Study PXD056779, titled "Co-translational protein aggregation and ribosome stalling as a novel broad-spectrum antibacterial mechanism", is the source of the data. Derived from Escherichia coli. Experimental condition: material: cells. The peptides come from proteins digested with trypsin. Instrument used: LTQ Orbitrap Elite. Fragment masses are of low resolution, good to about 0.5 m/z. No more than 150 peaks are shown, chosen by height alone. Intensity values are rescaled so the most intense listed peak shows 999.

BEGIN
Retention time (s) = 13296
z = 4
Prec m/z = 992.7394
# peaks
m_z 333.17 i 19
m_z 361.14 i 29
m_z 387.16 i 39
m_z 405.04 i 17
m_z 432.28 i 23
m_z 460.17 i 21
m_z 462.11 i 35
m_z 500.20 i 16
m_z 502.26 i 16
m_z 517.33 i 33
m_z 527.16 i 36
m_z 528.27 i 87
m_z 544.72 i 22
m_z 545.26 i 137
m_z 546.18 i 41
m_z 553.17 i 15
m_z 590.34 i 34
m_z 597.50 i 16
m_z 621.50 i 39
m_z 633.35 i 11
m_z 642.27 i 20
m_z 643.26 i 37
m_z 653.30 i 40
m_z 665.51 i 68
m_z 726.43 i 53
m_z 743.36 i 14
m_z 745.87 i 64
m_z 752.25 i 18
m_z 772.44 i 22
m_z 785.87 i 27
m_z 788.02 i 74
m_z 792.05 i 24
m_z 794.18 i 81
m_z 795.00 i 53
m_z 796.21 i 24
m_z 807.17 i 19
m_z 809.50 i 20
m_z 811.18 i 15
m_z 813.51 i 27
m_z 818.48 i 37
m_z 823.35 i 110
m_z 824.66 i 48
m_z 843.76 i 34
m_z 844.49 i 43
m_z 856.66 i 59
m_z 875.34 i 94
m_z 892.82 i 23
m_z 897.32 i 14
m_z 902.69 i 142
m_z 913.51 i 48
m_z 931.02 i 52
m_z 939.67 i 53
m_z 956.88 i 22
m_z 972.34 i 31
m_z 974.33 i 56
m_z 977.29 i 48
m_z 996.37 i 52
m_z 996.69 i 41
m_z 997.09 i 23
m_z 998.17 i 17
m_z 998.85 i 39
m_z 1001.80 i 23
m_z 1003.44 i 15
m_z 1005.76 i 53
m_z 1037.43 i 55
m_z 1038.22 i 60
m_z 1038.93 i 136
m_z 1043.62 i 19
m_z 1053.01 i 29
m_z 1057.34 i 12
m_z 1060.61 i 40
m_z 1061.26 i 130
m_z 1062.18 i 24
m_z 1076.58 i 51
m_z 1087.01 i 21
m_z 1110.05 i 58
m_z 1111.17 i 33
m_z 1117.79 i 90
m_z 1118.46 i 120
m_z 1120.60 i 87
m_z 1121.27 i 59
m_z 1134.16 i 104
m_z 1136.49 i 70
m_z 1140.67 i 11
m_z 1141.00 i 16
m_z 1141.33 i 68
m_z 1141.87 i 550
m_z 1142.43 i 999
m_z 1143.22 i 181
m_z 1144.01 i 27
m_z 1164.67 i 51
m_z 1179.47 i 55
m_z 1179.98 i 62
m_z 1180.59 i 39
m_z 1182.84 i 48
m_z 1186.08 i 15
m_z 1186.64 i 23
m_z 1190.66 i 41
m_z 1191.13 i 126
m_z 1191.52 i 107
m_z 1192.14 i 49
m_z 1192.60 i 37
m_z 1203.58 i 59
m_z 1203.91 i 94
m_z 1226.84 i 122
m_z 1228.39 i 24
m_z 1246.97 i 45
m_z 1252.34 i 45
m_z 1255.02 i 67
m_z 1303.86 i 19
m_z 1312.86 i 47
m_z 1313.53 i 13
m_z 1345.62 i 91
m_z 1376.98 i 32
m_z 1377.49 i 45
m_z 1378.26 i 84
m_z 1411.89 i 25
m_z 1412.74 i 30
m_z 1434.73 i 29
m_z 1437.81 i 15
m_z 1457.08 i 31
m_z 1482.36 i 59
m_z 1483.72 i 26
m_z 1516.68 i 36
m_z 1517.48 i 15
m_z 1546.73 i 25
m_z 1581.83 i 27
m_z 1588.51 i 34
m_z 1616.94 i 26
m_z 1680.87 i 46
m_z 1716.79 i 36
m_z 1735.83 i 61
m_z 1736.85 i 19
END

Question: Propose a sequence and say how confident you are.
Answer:
  NVFALPTDM[Oxidation]PIEDGAFIEPITVGLHAFHLAQGC[Carbamidomethyl]ENK (firm)

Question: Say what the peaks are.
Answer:
mz,ion
1141.87,y31+++
545.26,b5+
1061.26,y19++
1191.13,y21++
1226.84,y22++
1117.79,y20++
528.27,b5-NH3+
1203.58,y10+
1482.36,y27++
726.43,b7-NH3+
1312.86,y24++
1680.87,y15+
996.69,y18++
546.18,b5+ isotope
1716.79,b16-H2O+
1516.68,b14+
361.14,b3+
432.28,b4+
642.27,b6+
1517.48,b14+ isotope

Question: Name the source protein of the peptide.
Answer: Galactitol 1-phosphate 5-dehydrogenase (gatD, P0A9S4), residues 127 to 162.

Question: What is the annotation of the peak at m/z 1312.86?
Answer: Assignment for m/z 1312.86: y24++, i.e. the last 24 residues (DGAFIEPITVGLHAFHLAQGCENK), charge 2+.

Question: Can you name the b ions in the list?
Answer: b3, b4, b5, b6 and b14.